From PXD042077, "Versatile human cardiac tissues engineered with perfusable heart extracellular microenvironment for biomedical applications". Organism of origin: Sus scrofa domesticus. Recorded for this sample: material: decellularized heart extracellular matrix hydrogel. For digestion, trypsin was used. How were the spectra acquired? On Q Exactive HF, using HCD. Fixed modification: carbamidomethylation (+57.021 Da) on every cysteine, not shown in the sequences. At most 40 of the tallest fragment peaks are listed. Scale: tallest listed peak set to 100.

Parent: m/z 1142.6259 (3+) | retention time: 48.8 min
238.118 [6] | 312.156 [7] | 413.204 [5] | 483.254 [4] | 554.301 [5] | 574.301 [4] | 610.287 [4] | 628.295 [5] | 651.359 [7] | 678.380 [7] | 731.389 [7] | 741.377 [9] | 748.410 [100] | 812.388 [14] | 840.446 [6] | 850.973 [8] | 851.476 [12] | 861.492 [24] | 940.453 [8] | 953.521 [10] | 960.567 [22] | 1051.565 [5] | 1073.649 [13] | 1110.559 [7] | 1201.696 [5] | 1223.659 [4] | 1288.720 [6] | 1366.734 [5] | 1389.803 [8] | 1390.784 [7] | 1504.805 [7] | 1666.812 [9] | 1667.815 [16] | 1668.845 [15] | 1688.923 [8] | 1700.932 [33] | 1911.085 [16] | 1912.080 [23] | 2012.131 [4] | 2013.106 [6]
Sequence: DLLGPTVSLTQAAFTPIPVDTSQIVLPPHLER
Chance of being right: 90%
Chemical formula: C156H253N39O47
Cleavages seen: 13 of 31
Observed mass: 3424.856 Da
Order not fixed by the main ion series: D1-F14, P16-I17, P18-V19, H29-R32
Annotation:
748.410,y6
1700.932,y15
861.492,y7
1912.080,y17 isotope
960.567,y8
1911.085,y17
1073.649,y9
851.476,y15++ isotope
850.973,y15++
1389.803,y12
1504.805,y13
678.380,b7-H2O
312.156,PVD internal
651.359,y5
731.389,y6-NH3
1288.720,y11
1201.696,y10
628.295,PVDTSQ internal
413.204,PVDT internal
554.301,y4
574.301,PPHLE internal
2012.131,y18